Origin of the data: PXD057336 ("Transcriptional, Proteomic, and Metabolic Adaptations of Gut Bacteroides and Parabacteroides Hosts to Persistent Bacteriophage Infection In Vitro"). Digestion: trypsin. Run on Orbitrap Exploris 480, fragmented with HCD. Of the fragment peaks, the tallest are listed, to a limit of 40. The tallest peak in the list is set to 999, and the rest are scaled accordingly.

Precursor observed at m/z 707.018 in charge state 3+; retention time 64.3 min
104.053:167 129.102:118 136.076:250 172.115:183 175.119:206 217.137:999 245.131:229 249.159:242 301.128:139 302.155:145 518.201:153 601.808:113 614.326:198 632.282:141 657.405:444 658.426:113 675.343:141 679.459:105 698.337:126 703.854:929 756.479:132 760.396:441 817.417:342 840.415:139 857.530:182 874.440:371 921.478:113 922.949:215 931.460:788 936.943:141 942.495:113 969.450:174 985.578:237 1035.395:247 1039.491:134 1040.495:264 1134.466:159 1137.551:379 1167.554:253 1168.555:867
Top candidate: RC(+57.02)ESVC(+57.02)NEVQTVGALGAIR
Estimated confidence: 90%
Mods: carbamidomethylation on C2 and carbamidomethylation on C6; Formula: C85H147N29O30S2; Theoretical neutral mass: 2118.0310 Da; Intensity explained: 16%; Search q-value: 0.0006; Observed mass: 2118.032 Da; Residues the ladder does not order: R1-V5, C6-E8, Q10-T11, G13-I18
Peak identities: 175.119 [y1]; 518.201 [b8++]; 632.282 [b5]; 657.405 [y7]; 756.479 [y8]; 985.578 [y10]; 1035.395 [b8]; 1134.466 [b9]